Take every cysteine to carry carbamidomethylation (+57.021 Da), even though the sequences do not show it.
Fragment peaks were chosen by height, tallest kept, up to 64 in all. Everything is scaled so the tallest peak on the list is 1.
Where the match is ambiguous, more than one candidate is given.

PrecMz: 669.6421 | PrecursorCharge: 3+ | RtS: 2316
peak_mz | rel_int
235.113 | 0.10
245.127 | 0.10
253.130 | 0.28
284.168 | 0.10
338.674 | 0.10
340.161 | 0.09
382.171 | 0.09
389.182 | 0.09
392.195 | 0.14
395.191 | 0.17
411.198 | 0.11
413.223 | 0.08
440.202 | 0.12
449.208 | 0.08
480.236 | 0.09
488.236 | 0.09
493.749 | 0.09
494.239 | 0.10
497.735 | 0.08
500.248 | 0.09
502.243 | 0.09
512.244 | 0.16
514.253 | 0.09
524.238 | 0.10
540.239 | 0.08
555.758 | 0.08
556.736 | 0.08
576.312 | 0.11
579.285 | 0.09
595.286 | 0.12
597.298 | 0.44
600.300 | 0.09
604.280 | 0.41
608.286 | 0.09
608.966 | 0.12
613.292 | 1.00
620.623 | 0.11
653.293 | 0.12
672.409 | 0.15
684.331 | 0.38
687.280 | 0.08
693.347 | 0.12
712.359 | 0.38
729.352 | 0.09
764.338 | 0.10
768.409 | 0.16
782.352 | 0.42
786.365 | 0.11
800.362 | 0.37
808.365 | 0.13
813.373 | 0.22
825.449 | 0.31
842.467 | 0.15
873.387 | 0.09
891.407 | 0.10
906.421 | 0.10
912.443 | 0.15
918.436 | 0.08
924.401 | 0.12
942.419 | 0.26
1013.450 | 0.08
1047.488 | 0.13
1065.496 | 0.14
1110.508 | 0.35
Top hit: FPFFSSSPPAEESPTDHK (confidence 0.98)
Modified residues: none
Formula: C92H127N21O30
Theoretical neutral mass: 2005.9058 Da
Intensity explained: 48%
Backbone bonds with an ion: 12 of 17
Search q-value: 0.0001
Measured neutral mass: 2005.904 Da
Order not fixed by the main ion series: F4-S7, T15-D16, H17-K18
Fragment ions: {"597.298": "y_5", "782.352": "b_7-H2O", "604.280": "y_11++", "684.331": "y_6", "800.362": "b_7", "1110.508": "y_10", "942.419": "y_8", "813.373": "y_7", "395.191": "int. PPAE", "392.195": "b_3", "1065.496": "b_10", "808.365": "y_15++", "1047.488": "b_10-H2O", "924.401": "y_8-H2O", "595.286": "y_11-H2O++", "653.293": "int. PFFSSS", "620.623": "y_17+++", "284.168": "y_2", "524.238": "int. PPAEE", "245.127": "b_2", "873.387": "y_16-NH3++", "579.285": "y_5-H2O", "382.171": "y_3-NH3", "608.286": "b_5-H2O", "500.248": "y_4", "1013.450": "y_9", "555.758": "y_10++"}

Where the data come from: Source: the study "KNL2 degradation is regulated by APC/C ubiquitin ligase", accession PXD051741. The sample analysed here came from Arabidopsis thaliana. Conditions of this sample: extract: IgG bead affinity purification, in-gel tryptic digest. Cleavage enzyme: trypsin. What were the spectra measured on? maXis.